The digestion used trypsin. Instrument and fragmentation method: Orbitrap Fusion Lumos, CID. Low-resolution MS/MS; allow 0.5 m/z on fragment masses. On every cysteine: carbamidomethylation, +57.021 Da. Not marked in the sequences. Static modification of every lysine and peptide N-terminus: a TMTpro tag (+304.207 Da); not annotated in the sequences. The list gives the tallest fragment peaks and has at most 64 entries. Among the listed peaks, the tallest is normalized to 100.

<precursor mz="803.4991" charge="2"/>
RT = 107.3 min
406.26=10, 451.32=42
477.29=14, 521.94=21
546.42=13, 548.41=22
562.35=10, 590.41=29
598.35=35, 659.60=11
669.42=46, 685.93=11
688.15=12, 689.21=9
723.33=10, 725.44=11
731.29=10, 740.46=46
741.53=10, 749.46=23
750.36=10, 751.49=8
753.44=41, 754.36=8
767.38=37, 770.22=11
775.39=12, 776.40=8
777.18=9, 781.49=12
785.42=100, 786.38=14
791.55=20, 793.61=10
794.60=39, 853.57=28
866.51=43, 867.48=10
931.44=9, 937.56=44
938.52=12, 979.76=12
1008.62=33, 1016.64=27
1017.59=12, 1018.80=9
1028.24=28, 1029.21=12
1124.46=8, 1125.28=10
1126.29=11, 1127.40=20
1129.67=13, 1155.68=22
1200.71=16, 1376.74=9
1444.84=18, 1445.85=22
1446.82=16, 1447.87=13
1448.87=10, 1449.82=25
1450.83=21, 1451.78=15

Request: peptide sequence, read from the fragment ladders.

Precursor record: m/z 803.4991 | charge 2+ | neutral mass 1604.984 Da.

y series | from C-terminus | start H2O + H+ (19.018):
y1 451.32: +432.30 = K(+304.21)
y2 598.35: +147.03 = F
y3 669.42: +71.07 = A
y4 740.46: +71.04 = A
y5 853.57: +113.11 = L/I
y6 1016.64: +163.07 = Y
y7 1129.67: +113.03 = L/I
y8 1200.71: +71.04 = A
Whole peptide (MH+) minus the last y ion: 405.28 = T with the terminal +304.21

We read the b series from the N-terminus, starting from a proton (1.007):
b1 406.26: +405.25 = T with the terminal +304.21
b2 477.29: +71.03 = A
b3 590.41: +113.12 = L/I
b4 753.44: +163.03 = Y
b5 866.51: +113.07 = L/I
b6 937.56: +71.05 = A
b7 1008.62: +71.06 = A
b8 1155.68: +147.06 = F
MH+ - H2O - last b ion: 432.30 = K(+304.21)

It matches TALYLAAFK, which is 1604.979 Da by calculation. The mass differences alone cannot distinguish L from I.

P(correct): 99%
Interpreted peaks: 451.32 [y1]; 598.35 [y2]; 669.42 [y3]; 740.46 [y4]; 853.57 [y5]; 1016.64 [y6]; 1129.67 [y7]; 1200.71 [y8]; 406.26 [b1]; 477.29 [b2]; 590.41 [b3]; 753.44 [b4]; 866.51 [b5]; 937.56 [b6]; 1008.62 [b7]; 1155.68 [b8]; 562.35 [a3]; 725.44 [a4]; 794.60 [precursor-H2O^2]; 741.53 [y4 M+1]; 754.36 [b4 M+1]; 867.48 [b5 M+1]; 938.52 [b6 M+1]; 1017.59 [y6 M+1]